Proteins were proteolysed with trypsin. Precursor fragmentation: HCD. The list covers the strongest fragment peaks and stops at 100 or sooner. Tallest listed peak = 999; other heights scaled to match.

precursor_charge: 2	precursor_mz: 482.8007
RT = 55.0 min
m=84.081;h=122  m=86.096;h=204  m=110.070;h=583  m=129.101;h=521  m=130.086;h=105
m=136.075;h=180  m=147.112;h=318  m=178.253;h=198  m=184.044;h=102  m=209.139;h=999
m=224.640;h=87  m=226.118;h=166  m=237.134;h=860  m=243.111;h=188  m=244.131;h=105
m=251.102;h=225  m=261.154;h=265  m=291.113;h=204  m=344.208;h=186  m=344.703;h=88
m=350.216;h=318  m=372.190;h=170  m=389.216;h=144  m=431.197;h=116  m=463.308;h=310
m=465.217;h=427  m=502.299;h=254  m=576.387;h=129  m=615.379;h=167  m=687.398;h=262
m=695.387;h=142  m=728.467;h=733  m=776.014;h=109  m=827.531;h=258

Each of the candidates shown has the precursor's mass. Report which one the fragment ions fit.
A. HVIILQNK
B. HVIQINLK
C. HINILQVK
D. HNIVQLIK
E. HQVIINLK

Option A, HVIILQNK.

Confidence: very high
Fragment ions:
84.08,imm(K-NH3)
86.10,imm(L/I)
110.07,imm(H)
129.10,y1-H2O
130.09,y1-NH3
147.11,y1
209.14,a2
237.13,b2
243.11,internal QN
244.13,y2-NH3
261.15,y2
344.21,b6-NH3^2+
350.22,b3
372.19,y3-NH3
389.22,y3
463.31,b4
502.30,y4
576.39,b5
615.38,y5
728.47,y6
827.53,y7